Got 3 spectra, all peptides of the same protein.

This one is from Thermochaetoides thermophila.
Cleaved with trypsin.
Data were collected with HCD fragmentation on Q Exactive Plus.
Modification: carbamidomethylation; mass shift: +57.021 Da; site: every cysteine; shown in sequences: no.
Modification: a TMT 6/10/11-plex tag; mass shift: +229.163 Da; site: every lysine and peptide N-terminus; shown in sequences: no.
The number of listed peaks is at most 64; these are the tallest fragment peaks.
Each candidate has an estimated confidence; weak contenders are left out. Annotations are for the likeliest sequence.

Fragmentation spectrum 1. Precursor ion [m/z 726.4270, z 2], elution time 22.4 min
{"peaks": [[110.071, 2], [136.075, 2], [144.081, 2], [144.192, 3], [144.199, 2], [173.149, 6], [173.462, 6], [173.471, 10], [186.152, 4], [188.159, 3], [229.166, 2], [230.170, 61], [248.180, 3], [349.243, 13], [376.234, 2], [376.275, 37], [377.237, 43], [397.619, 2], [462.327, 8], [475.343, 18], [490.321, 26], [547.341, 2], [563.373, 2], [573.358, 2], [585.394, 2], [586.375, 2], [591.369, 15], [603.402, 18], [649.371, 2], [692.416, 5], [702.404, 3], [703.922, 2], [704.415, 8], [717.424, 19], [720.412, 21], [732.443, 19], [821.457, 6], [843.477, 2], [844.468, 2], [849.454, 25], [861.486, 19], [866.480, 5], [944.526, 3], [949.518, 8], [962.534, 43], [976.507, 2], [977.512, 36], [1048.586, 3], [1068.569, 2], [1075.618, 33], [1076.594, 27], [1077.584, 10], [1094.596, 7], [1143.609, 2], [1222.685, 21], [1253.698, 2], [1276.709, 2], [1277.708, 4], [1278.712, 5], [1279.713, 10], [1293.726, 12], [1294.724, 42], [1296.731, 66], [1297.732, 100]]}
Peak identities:
- 376.28: y1 +K
- 475.34: y2 +V
- 603.40: y3 +Q
- 732.44: y4 +E
- 861.49: y5 +E
- 962.53: y6 +T
- 1075.62: y7 +L
- 377.24: b1 +F
- 490.32: b2 +L
- 591.37: b3 +T
- 720.41: b4 +E
- 849.45: b5 +E
- 977.51: b6 +Q
- 585.39: y3-H2O
- 586.38: y3-NH3
- 843.48: y5-H2O
- 944.53: y6-H2O
- 573.36: b3-H2O
- 702.40: b4-H2O
- 349.24: a1
- 462.33: a2
- 563.37: a3
- 692.42: a4
- 821.46: a5
- 949.52: a6
- 717.42: prec-H2O++
- 230.17: whole tag
Sequence: FLTEEQVK 99%

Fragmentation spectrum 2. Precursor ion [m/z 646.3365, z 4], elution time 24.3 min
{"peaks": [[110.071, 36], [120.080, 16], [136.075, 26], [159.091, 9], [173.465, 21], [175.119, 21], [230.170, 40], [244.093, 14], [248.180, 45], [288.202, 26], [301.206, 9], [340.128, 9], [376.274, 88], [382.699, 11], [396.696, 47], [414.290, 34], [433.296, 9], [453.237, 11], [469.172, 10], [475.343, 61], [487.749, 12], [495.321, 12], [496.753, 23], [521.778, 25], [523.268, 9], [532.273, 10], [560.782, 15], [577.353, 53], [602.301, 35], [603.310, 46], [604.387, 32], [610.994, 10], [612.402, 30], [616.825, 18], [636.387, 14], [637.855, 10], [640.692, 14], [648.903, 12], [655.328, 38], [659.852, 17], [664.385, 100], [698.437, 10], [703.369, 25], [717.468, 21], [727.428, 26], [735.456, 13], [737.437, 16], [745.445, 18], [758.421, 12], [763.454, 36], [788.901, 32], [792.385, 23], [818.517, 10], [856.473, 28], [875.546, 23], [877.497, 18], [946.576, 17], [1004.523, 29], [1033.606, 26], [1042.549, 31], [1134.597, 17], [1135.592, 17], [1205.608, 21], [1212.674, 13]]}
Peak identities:
- 376.27: y1 +K
- 475.34: y2 +V
- 612.40: y3 +H
- 727.43: y4 +D
- 856.47: y5 +E
- 1042.55: y6 +W
- 521.78: y6++
- 1205.61: y7 +Y
- 603.31: y7++
- 659.85: y8++ +L
- 703.37: y9++ +S
- 788.90: y11++ +GN
- 301.21: b1 +A
- 414.29: b2 +I
- 577.35: b3 +Y
- 664.39: b4 +S
- 763.45: b5 +V
- 877.50: b6 +N
- 745.45: b5-H2O
- 636.39: a4
- 735.46: a5
- 244.09: int(NE)
- 110.07: imm H
- 136.08: imm Y
- 159.09: imm W
- 230.17: whole tag
Sequence: AIYSVNEGNSLYWEDHVK 99%

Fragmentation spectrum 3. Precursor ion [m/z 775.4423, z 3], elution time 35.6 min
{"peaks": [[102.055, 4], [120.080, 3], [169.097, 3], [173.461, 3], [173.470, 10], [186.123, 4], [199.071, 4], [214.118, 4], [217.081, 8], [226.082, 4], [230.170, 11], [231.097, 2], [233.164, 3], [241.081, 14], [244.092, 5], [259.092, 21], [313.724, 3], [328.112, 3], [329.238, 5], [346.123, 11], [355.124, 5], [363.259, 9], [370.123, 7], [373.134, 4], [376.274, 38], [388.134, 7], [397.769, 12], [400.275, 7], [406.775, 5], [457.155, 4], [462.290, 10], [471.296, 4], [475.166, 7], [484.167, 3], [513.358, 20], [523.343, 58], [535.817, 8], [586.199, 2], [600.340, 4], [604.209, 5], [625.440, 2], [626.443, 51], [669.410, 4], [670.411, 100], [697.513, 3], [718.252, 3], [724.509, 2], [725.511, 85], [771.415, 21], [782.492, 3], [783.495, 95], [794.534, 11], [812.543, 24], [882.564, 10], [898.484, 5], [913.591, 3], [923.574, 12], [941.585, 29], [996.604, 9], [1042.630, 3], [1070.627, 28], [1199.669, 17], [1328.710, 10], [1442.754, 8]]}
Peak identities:
- 376.27: y1 +K
- 523.34: y2 +F
- 670.41: y3 +F
- 783.50: y4 +I
- 882.56: y5 +V
- 996.60: y6 +N
- 329.24: b1 +V
- 400.28: b2 +A
- 513.36: b3 +L
- 626.44: b4 +L
- 725.51: b5 +V
- 812.54: b6 +S
- 941.59: b7 +E
- 1070.63: b8 +E
- 1199.67: b9 +E
- 1328.71: b10 +E
- 1442.75: b11 +N
- 794.53: b6-H2O
- 923.57: b7-H2O
- 697.51: a5
- 913.59: a7
- 1042.63: a8
- 186.12: int(NV-CO)
- 199.07: int(SE-H2O)
- 214.12: int(NV)
- 217.08: int(SE)
- 226.08: int(EN-H2O)
- 231.10: int(EE-CO)
- 241.08: int(EE-H2O)
- 244.09: int(EN)
- 259.09: int(EE)
- 328.11: int(SEE-H2O)
- 346.12: int(SEE)
- 355.12: int(EEN-H2O)
- 370.12: int(EEE-H2O)
- 373.13: int(EEN)
- 388.13: int(EEE)
- 475.17: int(SEEE)
- 102.06: imm E
- 120.08: imm F
- 230.17: whole tag
Sequence: VALLVSEEEENVIFFK 99%

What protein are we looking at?
Fructose-1,6-bisphosphatase (CTHT_0042460, G0SAJ0, Chaetomium thermophilum).

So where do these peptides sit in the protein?
FLTEEQVK (25-32), VALLVSEEEENVIFFK (101-116), AIYSVNEGNSLYWEDHVK (218-235).

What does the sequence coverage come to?
They account for 42 of the protein's 354 residues (12%).